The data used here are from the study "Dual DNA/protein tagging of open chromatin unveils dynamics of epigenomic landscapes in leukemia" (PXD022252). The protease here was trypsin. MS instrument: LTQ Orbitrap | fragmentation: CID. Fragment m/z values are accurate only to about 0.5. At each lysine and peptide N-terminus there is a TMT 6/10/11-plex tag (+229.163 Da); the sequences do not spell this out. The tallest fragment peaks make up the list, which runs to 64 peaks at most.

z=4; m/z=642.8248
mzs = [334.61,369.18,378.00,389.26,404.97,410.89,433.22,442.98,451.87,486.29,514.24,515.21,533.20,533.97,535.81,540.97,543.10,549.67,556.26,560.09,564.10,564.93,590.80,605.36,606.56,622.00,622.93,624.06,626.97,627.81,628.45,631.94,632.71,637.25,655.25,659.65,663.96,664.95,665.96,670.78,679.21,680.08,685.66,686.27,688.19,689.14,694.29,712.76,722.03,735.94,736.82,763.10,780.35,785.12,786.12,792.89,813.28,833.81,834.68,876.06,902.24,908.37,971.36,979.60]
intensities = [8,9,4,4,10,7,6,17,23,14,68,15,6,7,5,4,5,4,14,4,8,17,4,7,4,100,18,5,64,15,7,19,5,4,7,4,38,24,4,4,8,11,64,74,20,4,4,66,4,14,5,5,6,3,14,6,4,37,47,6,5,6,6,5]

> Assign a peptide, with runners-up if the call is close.
FHPGSM[+15.9949]PVIDDRPADAGSGAGLR, almost certain

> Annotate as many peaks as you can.
b(6)^2 at 451.87 | y(11)^2 or a(2) at 486.29 | b(2) at 514.24 | b(2) 13C at 515.21 | y(12)^2 at 564.10 | y(13)^2 at 622.00 | b(10)^2 at 663.96 | y(21)^3 at 685.66 | y(8) at 688.19 | y(8) 13C at 689.14 | y(15)^2 at 735.94 | y(17)^2 at 833.81 | y(20)^2 at 979.60